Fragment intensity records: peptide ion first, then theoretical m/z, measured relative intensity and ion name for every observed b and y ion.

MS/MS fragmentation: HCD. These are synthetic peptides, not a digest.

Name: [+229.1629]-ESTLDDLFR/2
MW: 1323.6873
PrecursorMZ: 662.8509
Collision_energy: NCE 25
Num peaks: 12
175.12 32 y(1)
322.19 2 y(2)
359.21 18 b(1)
435.27 100 y(3)
446.24 4 b(2)
550.30 70 y(4)
660.38 5 b(4)
775.40 51 b(5)
890.43 57 b(6)
966.49 8 y(8)
1003.51 12 b(7)
1150.58 10 b(8)

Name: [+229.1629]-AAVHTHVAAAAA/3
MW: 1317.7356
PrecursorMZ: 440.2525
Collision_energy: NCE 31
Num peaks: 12
161.09 20 y(2)
232.13 2 y(3)
423.74 45 b(6)^2+
471.31 2 b(3)
473.27 48 y(6)
508.80 71 b(8)^2+
544.31 100 b(9)^2+
579.83 42 b(10)^2+
608.37 5 b(4)
615.35 4 b(11)^2+
709.42 6 b(5)
846.48 2 b(6)

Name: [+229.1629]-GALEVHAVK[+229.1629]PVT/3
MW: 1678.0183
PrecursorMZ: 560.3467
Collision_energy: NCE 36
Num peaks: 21
110.07 81 Imm-H
219.13 1 y(2)
287.19 2 b(1)
316.19 6 y(3)
358.23 9 b(2)
418.75 48 b(6)^2+
454.26 25 b(7)^2+
471.31 18 b(3)
490.81 5 y(7)^2+
503.80 5 b(8)^2+
600.36 100 b(4)
604.86 2 y(9)^2+
673.44 25 y(4)
682.43 7 b(9)^2+
699.42 80 b(5)
772.51 13 y(5)
836.48 3 b(6)
843.55 17 y(6)
907.52 3 b(7)
980.61 2 y(7)
1006.59 2 b(8)

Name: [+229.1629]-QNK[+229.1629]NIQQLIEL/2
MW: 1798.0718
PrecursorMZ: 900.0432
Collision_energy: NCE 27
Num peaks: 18
261.14 1 y(2)
358.23 2 b(1)
374.23 1 y(3)
472.27 2 b(2)
528.83 2 b(5)^2+
592.86 7 b(6)^2+
615.37 2 y(5)
656.89 32 b(7)^2+
713.43 78 b(8)^2+
743.43 1 y(6)
769.97 100 b(9)^2+
829.53 1 b(3)
834.50 78 b(10)^2+
943.57 1 b(4)
1056.66 4 b(5)
1184.72 3 b(6)
1312.77 2 b(7)
1425.86 1 b(8)